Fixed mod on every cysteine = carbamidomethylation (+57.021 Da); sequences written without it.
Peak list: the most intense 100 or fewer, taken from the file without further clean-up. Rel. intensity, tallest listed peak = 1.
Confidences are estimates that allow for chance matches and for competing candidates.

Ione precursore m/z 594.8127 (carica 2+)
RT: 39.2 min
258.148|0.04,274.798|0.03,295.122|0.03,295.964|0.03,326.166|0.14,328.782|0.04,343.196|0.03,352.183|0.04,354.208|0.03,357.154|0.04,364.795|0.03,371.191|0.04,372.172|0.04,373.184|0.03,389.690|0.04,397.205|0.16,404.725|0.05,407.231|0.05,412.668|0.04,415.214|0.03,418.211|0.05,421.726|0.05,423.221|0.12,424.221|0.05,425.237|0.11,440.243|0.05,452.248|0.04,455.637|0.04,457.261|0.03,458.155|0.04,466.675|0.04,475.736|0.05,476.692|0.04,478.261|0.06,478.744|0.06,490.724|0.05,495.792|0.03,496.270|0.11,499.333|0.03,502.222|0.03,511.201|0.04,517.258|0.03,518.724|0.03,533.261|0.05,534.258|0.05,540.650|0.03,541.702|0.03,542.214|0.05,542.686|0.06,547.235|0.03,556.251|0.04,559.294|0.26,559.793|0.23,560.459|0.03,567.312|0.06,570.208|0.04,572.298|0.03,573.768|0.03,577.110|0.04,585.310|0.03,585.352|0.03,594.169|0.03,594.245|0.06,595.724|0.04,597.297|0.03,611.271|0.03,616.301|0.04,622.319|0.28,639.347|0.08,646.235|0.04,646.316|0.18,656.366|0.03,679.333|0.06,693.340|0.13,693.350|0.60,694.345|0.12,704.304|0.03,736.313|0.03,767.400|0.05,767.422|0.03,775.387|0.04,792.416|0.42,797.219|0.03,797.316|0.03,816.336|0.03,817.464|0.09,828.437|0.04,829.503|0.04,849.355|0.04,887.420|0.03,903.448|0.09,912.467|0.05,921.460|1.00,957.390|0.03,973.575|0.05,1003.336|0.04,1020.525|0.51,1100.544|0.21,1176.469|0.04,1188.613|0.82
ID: APVEVAAQFEK
Probability: 99%
PTMs: none | Elemental formula: C54H85N13O17 | Calculated monoisotopic mass: 1187.6186 Da | Matched intensity: 61% | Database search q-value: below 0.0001 | From protein: Cysteine--tRNA ligase, cytoplasmic (CARS1, A0AAF6DLF4) | Position in protein: 567-577 | Neutral mass: 1187.611 Da | Residues whose order the peaks leave open: A7-Q8, F9-K11
Peak labels: 326.166 = int PVE, 371.191 = int EVAA, 397.205 = b4, 423.221 = y3, 424.221 = y3 M+1, 425.237 = int PVEV, 478.261 = b5-H2O, 496.270 = b5, 533.261 = y4-H2O, 559.294 = y10 2+, 559.793 = y10 2+ M+1, 567.312 = b6, 622.319 = y5, 693.350 = y6, 775.387 = y7-NH3, 792.416 = y7, 903.448 = y8-H2O, 921.460 = y8, 1020.525 = y9, 1100.544 = y10-NH3, 1188.613 = p

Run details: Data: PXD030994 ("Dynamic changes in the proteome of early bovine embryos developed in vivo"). The sample was prepared from Bos taurus. Conditions of this sample: strain: Holstein (donor dams); material: pooled embryos; setting: developed in vivo; time: blastocyst. The proteins had been digested by trypsin. Acquisition instrument: timsTOF Pro.